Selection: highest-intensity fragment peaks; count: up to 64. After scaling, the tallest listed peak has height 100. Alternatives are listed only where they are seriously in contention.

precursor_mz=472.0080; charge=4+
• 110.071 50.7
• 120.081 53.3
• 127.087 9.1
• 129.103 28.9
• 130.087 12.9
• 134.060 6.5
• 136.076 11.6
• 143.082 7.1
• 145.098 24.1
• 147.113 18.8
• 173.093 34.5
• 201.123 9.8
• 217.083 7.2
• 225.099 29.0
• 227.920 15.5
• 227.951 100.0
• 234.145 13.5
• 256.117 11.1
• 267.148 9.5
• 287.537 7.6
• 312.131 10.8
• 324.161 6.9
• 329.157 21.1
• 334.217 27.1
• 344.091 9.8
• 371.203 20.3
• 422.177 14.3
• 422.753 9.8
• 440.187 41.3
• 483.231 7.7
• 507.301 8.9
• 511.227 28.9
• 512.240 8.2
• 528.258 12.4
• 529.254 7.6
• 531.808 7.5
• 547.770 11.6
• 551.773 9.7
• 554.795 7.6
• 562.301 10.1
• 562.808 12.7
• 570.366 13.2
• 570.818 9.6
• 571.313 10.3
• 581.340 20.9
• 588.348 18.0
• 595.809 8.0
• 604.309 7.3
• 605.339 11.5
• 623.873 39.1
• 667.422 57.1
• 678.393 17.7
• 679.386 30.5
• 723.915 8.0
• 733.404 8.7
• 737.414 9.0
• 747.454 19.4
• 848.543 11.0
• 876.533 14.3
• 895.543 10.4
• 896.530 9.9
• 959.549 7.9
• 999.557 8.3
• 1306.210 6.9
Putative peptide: HSSQAQALDRLPPLHSK - 0.99
PTMs: none
Formula: C81H133N27O25
Monoisotopic mass: 1883.9966 Da
Precursor error: +3.3 ppm
Intensity explained: 40%
Backbone bonds with an ion: 13 of 16
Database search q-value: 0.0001
Order not fixed by the main ion series: H1-S2, D9-R10, P13-L14
Ion assignments: 147.11 y1+ +K, 234.15 y2+ +S, 371.20 y3+ +H, 581.34 y5+ +PL, 678.39 y6+ +P, 531.81 y9++ +DRL, 588.35 y10++ +L, 623.87 y11++ +A, 225.10 b2+ +HS, 312.13 b3+ +S, 440.19 b4+ +Q, 511.23 b5+ +A, 256.12 b5++, 547.77 b10++, 604.31 b11++ +L, 129.10 y1-H2O+, 130.09 y1-NH3+, 679.39 y12-NH3++, 422.18 b4-H2O+, 483.23 a5+, 110.07 imm H

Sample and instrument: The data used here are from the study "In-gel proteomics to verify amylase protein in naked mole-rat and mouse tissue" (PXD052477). Species in the dataset: Mus musculus and Heterocephalus glaber. Conditions of this sample: extract: in-gel tryptic digest. Proteolytic enzyme: trypsin. MS instrument: Orbitrap Exploris 480 | fragmentation: HCD.